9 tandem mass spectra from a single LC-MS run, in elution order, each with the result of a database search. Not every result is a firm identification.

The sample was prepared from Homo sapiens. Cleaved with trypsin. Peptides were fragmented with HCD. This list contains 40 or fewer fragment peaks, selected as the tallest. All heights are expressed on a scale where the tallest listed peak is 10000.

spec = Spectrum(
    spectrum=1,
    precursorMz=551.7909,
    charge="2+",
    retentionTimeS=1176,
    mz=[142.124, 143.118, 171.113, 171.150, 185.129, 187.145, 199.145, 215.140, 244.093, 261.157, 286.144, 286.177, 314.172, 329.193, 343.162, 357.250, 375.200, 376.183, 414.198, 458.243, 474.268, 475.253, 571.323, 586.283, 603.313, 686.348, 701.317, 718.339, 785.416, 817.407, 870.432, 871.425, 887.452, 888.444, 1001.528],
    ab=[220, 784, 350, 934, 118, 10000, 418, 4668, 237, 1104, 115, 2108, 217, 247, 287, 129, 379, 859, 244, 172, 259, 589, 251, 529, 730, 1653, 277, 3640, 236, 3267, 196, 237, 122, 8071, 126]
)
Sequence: TLAVDQVN(+0.98)GGK
Confidence: 98%
Other possibilities: none
Identified fragments:
143.12,AV-CO internal
171.11,AV internal
185.13,LA internal
187.15,a2+
215.14,b2+
244.09,DQ internal
261.16,y3+
286.18,b3+
343.16,VDQ internal
376.18,y4+
414.20,AVDQ internal
475.25,y5+
586.28,y6-NH3+
603.31,y6+
701.32,y7-NH3+
718.34,y7+
817.41,y8+
870.43,y9-H2O+
871.43,y9-NH3+
888.44,y9+
1001.53,y10+

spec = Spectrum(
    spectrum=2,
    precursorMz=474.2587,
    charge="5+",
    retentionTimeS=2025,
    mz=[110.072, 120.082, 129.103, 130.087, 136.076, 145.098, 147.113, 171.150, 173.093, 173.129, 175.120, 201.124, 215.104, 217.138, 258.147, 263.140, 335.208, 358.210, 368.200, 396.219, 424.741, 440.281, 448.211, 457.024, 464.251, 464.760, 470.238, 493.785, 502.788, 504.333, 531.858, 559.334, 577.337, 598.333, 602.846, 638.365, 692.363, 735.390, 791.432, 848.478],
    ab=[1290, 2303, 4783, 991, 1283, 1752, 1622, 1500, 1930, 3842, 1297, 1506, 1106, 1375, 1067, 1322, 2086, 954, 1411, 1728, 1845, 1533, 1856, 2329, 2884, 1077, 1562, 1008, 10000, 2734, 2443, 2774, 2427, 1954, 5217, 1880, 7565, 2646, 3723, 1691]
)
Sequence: ATNWAKFTATASLGVIHKGHEK
Confidence: 90%
Other possibilities: none
Identified fragments:
110.07,imm H
120.08,imm F
129.10,y1-H2O+
130.09,y1-NH3+
145.10,a2+
147.11,y1+
173.09,b2+
173.13,SL-CO internal
201.12,SL internal
258.15,y2-H2O+
368.20,y6++
424.74,y7++
470.24,y4+
493.79,y9-H2O++
502.79,y9++
559.33,y10++
598.33,y5+
602.85,y11++
638.37,y12++
735.39,y6+
848.48,y7+

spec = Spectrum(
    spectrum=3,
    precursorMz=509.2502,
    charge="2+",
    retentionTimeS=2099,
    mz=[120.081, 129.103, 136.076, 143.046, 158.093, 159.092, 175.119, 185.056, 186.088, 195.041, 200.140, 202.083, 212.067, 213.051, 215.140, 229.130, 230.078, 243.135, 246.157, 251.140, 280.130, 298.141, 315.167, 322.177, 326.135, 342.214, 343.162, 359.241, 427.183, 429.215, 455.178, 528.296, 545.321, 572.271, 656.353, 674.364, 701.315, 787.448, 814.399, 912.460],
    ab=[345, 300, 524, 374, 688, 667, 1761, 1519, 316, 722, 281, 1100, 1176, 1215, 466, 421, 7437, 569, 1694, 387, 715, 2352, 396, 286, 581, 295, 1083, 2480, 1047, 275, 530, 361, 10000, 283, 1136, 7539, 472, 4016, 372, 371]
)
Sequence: DNLEWLAR as its M+1 isotope
Confidence: 90%
Other possibilities: none
Identified fragments:
158.09,y1-NH3+
159.09,imm W
175.12,y1+
202.08,a2+
212.07,b2-H2O+
213.05,b2-NH3+
215.14,LE-CO internal
229.13,y2-NH3+
230.08,b2+
243.14,LE internal
246.16,y2+
315.17,a3+
326.14,b3-NH3+
342.21,y3-NH3+
343.16,b3+
359.24,y3+
429.22,LEW internal
455.18,b4-NH3+
528.30,y4-NH3+
545.32,y4+
656.35,y5-H2O+
674.36,y5+
787.45,y6+

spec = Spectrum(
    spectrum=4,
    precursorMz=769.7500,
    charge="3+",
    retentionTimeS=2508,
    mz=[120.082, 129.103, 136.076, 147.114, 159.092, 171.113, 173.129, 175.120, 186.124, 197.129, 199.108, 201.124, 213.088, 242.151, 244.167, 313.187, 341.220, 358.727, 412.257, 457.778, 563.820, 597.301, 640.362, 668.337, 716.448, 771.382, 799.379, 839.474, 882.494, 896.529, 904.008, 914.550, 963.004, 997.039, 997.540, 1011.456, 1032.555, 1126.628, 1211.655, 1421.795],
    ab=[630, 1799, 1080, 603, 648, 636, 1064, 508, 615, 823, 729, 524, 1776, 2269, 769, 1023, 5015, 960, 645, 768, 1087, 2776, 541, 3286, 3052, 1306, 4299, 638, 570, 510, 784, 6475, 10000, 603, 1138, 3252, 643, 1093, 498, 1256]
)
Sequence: (+43.01)-LLLREPVDAMPDPTPFLLAR
Confidence: 90%
Other possibilities: none
Identified fragments:
120.08,imm F
129.10,a1+
171.11,PT-CO internal
175.12,y1+
197.13,PV internal
199.11,PT internal
213.09,PD internal
358.73,y6++
457.78,y8++
563.82,y10++
716.45,y6+
914.55,y8+
963.00,y17++
1126.63,y10+

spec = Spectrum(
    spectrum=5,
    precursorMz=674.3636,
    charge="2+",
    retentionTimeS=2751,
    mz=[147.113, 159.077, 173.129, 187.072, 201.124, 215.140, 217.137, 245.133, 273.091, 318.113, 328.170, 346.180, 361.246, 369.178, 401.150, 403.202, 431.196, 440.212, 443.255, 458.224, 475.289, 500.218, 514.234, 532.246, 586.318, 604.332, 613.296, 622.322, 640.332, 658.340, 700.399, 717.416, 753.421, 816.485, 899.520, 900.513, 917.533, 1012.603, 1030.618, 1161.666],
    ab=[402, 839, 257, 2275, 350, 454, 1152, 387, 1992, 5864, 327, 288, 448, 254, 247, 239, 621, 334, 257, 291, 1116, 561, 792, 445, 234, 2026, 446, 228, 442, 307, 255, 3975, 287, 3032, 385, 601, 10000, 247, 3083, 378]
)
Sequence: N(+0.98)AMITVLENTIK
Confidence: 99%
Other possibilities: none
Identified fragments:
147.11,y1+
159.08,a2+
173.13,TV-CO internal
187.07,b2+
201.12,TV internal
215.14,IT internal
217.14,MI-CO internal
245.13,MI internal
318.11,b3+
328.17,MIT-H2O internal
346.18,MIT internal
361.25,y3+
403.20,a4+
431.20,b4+
458.22,LENT internal
475.29,y4+
514.23,b5-H2O+
532.25,b5+
586.32,y5-H2O+
604.33,y5+
717.42,y6+
816.49,y7+
899.52,y8-H2O+
900.51,y8-NH3+
917.53,y8+
1012.60,y9-H2O+
1030.62,y9+
1161.67,y10+

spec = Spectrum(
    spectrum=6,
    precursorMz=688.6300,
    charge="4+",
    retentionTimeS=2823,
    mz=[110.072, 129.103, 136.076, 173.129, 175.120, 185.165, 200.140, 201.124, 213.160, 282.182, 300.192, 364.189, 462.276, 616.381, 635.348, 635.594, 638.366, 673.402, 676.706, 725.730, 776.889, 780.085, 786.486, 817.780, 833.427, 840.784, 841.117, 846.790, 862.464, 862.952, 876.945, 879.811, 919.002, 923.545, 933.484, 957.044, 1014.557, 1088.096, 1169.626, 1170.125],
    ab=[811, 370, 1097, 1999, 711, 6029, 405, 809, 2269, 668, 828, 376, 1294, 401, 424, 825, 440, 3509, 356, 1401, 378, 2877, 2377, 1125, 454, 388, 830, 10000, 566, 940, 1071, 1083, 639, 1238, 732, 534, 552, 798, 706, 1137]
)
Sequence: LVSLYFDTKRYQEALHLGSQLLR as its M+1 isotope
Confidence: 90%
Other possibilities: none
Identified fragments:
110.07,imm H
136.08,imm Y
173.13,SL-CO internal
175.12,y1+
185.17,a2+
201.12,SL internal
213.16,b2+
282.18,b3-H2O+
300.19,b3+
364.19,SLY internal
462.28,y8++
616.38,y5+
635.35,y21++++
635.59,y21++++ iso1
638.37,y16+++
673.40,y6+
676.71,y17+++
725.73,y18+++
780.09,y19+++
786.49,y7+
817.78,y20+++
846.79,y21+++
879.81,y22+++
923.55,y8+
957.04,y16++
1014.56,y17++
1088.10,y18++
1169.63,y19++
1170.13,y19++ iso1

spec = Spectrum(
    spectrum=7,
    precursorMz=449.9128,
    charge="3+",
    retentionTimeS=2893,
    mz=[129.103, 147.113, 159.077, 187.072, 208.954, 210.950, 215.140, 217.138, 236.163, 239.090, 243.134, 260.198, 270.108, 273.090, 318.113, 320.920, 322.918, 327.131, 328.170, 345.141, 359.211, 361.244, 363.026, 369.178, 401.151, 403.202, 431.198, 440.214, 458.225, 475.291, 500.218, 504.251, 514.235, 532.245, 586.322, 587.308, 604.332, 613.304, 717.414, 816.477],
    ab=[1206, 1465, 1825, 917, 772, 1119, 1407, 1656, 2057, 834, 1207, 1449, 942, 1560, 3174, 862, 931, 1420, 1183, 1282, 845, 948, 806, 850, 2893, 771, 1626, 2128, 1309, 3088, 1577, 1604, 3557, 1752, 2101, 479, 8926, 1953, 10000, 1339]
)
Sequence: N(+0.98)AMITVLENTIK
Confidence: 99%
Other possibilities: none
Identified fragments:
129.10,y1-H2O+
147.11,y1+
159.08,a2+
187.07,b2+
215.14,IT internal
243.13,LE internal
260.20,y2+
318.11,b3+
327.13,ENT-H2O internal
345.14,ENT internal
359.21,y6++
361.24,y3+
403.20,a4+
431.20,b4+
458.23,LENT internal
475.29,y4+
504.25,a5+
514.24,b5-H2O+
532.25,b5+
586.32,y5-H2O+
587.31,y5-NH3+
604.33,y5+
613.30,b6-H2O+
717.41,y6+
816.48,y7+

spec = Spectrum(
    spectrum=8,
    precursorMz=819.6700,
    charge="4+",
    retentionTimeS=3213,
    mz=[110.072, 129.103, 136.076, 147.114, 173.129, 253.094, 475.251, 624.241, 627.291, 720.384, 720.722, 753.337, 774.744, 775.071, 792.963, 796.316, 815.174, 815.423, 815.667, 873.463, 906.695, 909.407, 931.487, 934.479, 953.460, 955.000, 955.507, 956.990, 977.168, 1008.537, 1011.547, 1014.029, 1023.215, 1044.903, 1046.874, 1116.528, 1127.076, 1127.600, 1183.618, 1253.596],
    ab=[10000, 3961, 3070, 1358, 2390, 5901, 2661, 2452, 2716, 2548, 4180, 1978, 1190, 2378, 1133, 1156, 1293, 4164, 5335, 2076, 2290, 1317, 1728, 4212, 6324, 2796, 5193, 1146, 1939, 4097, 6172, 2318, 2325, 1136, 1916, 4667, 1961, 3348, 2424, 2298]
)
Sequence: HDADGQATLLNLLLRNYLHYSLYDQAEK as its M+1 isotope
Confidence: 90%
Other possibilities: none
Identified fragments:
110.07,imm H
129.10,y1-H2O+
136.08,imm Y
147.11,y1+
253.09,b2+
475.25,y4+
624.24,b6+
627.29,y10++
720.38,b19+++
720.72,b19+++ iso1
753.34,y6+
774.74,b20+++
796.32,b8+
815.17,parent-NH3++++
815.42,parent-NH3++++ iso1
873.46,b16++
909.41,b9+
953.46,y8+
955.00,b17++
955.51,b17++ iso1
956.99,y15++
1011.55,b18++
1116.53,y9+
1127.08,y18++
1183.62,y19++
1253.60,y10+

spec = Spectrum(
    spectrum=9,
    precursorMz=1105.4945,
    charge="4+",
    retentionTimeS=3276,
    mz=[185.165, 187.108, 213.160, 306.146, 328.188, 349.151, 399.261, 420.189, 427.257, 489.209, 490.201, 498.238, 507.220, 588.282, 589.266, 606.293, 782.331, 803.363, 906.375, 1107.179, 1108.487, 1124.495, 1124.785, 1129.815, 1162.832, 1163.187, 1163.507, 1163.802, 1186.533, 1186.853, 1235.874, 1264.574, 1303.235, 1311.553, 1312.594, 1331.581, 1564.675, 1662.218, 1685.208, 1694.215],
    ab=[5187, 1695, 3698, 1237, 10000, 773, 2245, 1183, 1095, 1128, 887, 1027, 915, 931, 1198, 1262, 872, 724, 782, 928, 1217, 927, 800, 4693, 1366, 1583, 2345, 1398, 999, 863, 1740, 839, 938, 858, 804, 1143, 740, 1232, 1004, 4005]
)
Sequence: VLDVSNSFAVPFDEDDKDDSVWFLDHDYLENMYGM(+15.99)FK
Confidence: 80%
Other possibilities: VLDVSNSFAVPFDEDDKDDSVWFLDHDYLENM(+15.99)YGMFK (confidence 5%)
Identified fragments (best match):
185.17,a2+
187.11,VS internal
213.16,b2+
306.15,SFA internal
328.19,b3+
349.15,NSF internal
399.26,a4+
420.19,NSFA internal
427.26,b4+
498.24,y4+
782.33,y12++
906.38,y7+
1129.82,y27+++
1162.83,y28+++
1186.53,y29+++
1331.58,y33+++
1662.22,y27-CH4SO++
1685.21,y27-H2O++
1694.22,y27++